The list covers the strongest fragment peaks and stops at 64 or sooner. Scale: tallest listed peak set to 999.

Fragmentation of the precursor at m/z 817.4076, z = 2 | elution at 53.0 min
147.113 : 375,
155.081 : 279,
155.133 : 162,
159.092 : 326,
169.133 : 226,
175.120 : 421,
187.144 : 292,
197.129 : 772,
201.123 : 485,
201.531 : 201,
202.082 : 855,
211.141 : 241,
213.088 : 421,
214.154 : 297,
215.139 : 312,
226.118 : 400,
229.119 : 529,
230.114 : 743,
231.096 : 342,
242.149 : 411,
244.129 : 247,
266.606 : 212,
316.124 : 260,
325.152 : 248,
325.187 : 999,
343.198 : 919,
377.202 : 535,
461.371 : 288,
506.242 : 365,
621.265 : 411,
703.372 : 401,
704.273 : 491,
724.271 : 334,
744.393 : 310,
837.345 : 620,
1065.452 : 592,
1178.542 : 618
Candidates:
1. LTQLLDLSEDETEK (90%)
Mods: none | Elemental formula: C69H116N16O29 | Mass error: -5.4 ppm | Intensity explained: 63% | Protein: PCI domain-containing protein (MMYC01_210417, A0A175VPX2) | Order not fixed by the main ion series: L1-T2, D6-L7, S8-E9, T12-E13
Fragment ions:
m/z 147.11: y1
m/z 187.14: a2
m/z 197.13: b2-H2O
m/z 201.12: internal LS
m/z 213.09: internal ET-H2O
m/z 214.15: internal QL-CO
m/z 215.14: b2
m/z 229.12: internal LD
m/z 230.11: internal TQ
m/z 231.10: internal ET
m/z 242.15: internal QL
m/z 325.19: b3-H2O
m/z 343.20: b3
m/z 377.20: y3
m/z 506.24: y4
m/z 621.27: y5
m/z 837.35: y7
m/z 1065.45: y9
m/z 1178.54: y10

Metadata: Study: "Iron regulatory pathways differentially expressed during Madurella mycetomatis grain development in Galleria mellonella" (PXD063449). Taxon: Madurella mycetomatis. The peptides result from digestion with trypsin. The mass spectrometer used was Q Exactive, with HCD as the fragmentation method.